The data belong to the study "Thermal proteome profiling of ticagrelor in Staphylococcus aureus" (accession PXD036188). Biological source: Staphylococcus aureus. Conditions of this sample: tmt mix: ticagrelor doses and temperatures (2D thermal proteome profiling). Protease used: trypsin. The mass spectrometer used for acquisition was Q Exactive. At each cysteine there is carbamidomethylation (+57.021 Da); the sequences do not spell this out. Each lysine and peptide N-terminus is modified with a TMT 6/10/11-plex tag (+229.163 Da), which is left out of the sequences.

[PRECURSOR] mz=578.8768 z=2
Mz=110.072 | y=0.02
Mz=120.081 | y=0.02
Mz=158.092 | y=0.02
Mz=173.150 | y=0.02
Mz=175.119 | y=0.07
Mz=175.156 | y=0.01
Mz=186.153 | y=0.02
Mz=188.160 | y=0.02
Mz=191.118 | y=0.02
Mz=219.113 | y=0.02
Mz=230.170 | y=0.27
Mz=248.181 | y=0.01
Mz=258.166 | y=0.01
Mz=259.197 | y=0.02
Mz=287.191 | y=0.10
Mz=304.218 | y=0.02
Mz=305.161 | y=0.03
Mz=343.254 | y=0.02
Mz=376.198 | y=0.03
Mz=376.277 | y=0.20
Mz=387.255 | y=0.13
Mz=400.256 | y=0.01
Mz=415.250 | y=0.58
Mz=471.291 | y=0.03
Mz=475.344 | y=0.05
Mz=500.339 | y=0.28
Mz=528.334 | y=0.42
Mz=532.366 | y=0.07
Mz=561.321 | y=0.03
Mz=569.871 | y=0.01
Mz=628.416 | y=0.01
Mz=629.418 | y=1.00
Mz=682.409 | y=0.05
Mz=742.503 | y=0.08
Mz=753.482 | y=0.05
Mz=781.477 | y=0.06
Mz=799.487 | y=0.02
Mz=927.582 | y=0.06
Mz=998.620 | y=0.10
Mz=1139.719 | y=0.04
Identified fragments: whole tag 230.170, a1 259.197, b1 287.191, y1 376.277, a2 387.255, b2 415.250, y2 475.344, a3 500.339, b3 528.334, y3 532.366, prec-H2O++ 569.871, y4 629.418, b5 682.409, y5 742.503, a6 753.482, b6 781.477
Top candidate: GQIPGVK
Certainty: confident, 99%
PTMs: only the fixed ones | Monoisotopic mass: 1155.7381 Da | Precursor error: +0.8 ppm | Intensity explained: 84% | Cleavages seen: 6 of 6 | From protein: Small ribosomal subunit protein uS14A (rpsN, P66414) | Position in protein: 79-85 | Observed mass: 1155.739 Da